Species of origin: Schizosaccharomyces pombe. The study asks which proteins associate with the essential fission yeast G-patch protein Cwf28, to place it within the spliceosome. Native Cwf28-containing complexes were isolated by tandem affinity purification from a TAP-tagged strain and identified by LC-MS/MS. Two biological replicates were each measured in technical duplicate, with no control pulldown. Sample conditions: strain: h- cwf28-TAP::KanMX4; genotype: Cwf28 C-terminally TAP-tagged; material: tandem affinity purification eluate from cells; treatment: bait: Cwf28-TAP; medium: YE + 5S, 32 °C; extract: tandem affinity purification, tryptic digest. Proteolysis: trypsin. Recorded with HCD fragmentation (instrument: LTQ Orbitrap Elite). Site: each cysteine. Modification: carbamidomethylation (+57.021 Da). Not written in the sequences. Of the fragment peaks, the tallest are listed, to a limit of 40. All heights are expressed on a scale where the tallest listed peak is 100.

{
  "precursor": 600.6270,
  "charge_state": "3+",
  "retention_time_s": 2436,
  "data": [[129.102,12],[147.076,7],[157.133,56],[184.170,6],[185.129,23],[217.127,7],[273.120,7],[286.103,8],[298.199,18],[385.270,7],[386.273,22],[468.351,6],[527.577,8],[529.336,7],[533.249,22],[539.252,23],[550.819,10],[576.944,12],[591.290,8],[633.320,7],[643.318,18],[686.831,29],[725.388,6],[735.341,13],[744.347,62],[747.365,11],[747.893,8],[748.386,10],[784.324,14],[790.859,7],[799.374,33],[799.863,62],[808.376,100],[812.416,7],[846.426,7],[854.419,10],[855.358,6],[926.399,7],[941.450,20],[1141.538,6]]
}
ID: ALQDSSGSLSESDTFKK - 90%
Modified residues: none; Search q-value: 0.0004; Protein: Mitochondrial import inner membrane translocase subunit tim44 (tim44, O60084); Location: 59-75; Organism: Schizosaccharomyces pombe; Measured neutral mass: 1798.859 Da; Residues the ladder does not order: A1-L2, S6-L9, S12-K17
Annotated peaks: 808.376 -> y15++; 744.347 -> y14++; 799.863 -> y15-NH3++; 157.133 -> a2; 799.374 -> y15-H2O++; 686.831 -> y13++; 539.252 -> y15+++; 185.129 -> b2; 941.450 -> y8; 643.318 -> y12++; 735.341 -> y14-H2O++; 129.102 -> y1-H2O; 854.419 -> y7; 591.290 -> y11-NH3++; 725.388 -> y6
Likely interfering peptide: SGQAAFGNMCR, charge 2, m/z 599.76; its peaks: 273.120 -> b3; 784.324 -> y6; 855.358 -> y7; 926.399 -> y8